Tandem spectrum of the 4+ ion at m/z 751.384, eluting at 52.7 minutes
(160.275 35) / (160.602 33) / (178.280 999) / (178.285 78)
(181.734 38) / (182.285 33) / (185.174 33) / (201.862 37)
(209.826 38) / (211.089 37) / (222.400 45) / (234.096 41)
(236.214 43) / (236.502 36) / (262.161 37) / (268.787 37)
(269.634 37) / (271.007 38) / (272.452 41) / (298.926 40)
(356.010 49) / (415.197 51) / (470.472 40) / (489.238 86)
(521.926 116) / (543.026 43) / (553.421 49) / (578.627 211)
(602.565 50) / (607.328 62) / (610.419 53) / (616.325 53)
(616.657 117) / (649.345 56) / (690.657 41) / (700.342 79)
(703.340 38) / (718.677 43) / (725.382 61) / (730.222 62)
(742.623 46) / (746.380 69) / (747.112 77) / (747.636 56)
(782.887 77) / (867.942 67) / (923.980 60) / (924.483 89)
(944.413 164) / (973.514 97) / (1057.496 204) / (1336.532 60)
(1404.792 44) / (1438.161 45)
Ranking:
1. ERNIVAYHEGGHTVIGLVLDEADMVHK	90%
Calculated monoisotopic mass: 3001.5080 Da
Matched intensity: 29%
Cleavages seen: 7 of 26
Protein's organism: Bacillus subtilis
Precursor neutral mass: 3001.507 Da
Peak labels:
m/z 415.20: y(7)²⁺
m/z 521.93: b(14)³⁺
m/z 578.63: b(16)³⁺
m/z 616.33: b(17)³⁺
m/z 649.35: b(18)³⁺
m/z 700.34: y(6)
m/z 725.38: b(20)³⁺
m/z 923.98: b(17)²⁺
m/z 924.48: b(17)²⁺ M+1
m/z 944.41: y(8)
m/z 973.51: b(18)²⁺
m/z 1057.50: y(9)

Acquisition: Sample origin: Bacillus subtilis subsp. subtilis str. 168. Sample conditions: strain: 168; material: cells, soluble proteome; treatment: in-cell crosslinking with DSSO; extract: crosslinked peptides enriched by cation exchange and size exclusion chromatography. The proteins had been digested by trypsin. MS used: Orbitrap Fusion Lumos.